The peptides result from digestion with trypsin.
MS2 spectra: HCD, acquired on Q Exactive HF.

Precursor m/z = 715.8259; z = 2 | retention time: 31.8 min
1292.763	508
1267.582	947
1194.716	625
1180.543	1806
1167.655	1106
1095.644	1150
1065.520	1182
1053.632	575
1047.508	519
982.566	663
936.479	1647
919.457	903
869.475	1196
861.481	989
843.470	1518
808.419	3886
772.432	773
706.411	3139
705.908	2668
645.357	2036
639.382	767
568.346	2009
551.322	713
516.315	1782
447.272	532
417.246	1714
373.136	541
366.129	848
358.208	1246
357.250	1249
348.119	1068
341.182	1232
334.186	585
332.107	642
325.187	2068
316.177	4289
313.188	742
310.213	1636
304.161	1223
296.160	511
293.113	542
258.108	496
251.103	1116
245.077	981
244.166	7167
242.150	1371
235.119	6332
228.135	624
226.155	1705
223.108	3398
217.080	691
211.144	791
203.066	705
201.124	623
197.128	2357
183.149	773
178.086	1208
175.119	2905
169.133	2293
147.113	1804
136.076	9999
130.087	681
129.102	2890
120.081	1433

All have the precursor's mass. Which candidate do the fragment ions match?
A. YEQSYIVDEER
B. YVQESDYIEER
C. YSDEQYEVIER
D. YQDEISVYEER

Pick C, YSDEQYEVIER. Count the b and y ions that match: 4 for A, 3 for B, 12 for C and 3 for D.

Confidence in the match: 99%
Peaks accounted for: y1 +R 175.119, y2 +E 304.161, y3 +I 417.246, y4 +V 516.315, y5 +E 645.357, y6 +Y 808.419, y7 +Q 936.479, y8 +E 1065.520, y9 +D 1180.543, y10 +S 1267.582, b2 +YS 251.103, b3 +D 366.129, y7-NH3 919.457, y8-H2O 1047.508, b3-H2O 348.119, a2 223.108, SDE internal 332.107, DEQ internal 373.136, immonium Y 136.076